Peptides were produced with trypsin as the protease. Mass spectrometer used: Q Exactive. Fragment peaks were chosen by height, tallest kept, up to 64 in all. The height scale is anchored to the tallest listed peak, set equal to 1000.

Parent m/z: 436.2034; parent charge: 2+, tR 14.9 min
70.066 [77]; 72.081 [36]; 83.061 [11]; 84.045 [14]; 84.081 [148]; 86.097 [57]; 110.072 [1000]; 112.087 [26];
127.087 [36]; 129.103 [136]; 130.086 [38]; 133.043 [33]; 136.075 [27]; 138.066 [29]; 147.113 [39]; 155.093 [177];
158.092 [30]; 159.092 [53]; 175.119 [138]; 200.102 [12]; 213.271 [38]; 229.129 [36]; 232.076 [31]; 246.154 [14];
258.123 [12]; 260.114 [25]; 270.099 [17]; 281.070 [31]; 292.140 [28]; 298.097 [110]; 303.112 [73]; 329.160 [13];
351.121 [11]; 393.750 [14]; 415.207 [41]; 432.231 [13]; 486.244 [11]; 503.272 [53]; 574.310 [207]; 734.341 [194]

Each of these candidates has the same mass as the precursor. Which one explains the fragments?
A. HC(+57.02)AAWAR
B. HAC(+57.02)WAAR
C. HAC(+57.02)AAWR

Candidate A.

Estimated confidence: high
Peaks accounted for:
- y1, 175.119
- y2, 246.154
- y3, 432.231
- y4, 503.272
- y5, 574.310
- y6, 734.341
- b2, 298.097
- y1-NH3, 158.092
- y2-NH3, 229.129
- y3-NH3, 415.207
- y4-NH3, 486.244
- b3-H2O, 351.121
- a2, 270.099
- C(+57.02)A internal, 232.076
- AW internal, 258.123
- C(+57.02)AA internal, 303.112
- AAW internal, 329.160
- immonium H, 110.072
- immonium R-NH3, 112.087
- immonium C(cam), 133.043
- immonium W, 159.092